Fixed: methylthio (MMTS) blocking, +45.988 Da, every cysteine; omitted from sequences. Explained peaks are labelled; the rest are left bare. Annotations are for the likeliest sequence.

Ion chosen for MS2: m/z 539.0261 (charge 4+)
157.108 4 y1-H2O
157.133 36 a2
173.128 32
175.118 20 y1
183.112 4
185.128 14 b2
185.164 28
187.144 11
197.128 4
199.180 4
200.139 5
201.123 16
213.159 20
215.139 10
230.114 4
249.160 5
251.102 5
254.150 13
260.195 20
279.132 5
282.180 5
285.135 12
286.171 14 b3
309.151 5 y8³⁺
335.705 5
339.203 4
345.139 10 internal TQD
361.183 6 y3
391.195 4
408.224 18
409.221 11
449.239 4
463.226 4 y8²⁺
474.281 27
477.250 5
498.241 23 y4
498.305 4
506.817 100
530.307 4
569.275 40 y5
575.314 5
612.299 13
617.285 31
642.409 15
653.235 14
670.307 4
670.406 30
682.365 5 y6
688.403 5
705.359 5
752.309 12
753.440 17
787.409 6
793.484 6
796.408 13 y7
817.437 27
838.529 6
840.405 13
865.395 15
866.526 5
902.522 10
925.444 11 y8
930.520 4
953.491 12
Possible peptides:
  ALTQDVKEETLENIAHEGR | 99%
Modifications: none; Elemental formula: C90H149N27O34; Precursor error: -0.3 ppm; Matched intensity: 24%; Bonds covered: 9 of 18; Source protein: tRNA(Thr) (cytosine(32)-N(3))-methyltransferase (ABP140, Q08641); Position in protein: 290-308; Order not shown by the fragments: A1-L2, Q4-L11, E17-G18

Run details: Species: Saccharomyces cerevisiae. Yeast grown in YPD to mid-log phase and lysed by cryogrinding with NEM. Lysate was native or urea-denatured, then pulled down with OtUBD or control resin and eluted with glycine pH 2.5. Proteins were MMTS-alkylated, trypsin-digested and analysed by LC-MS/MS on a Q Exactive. Sample conditions: material: whole cell lysate, affinity pulldown eluate; medium: YPD; time: mid-exponential phase. Digested with trypsin. Measurements were performed with Q Exactive as the instrument.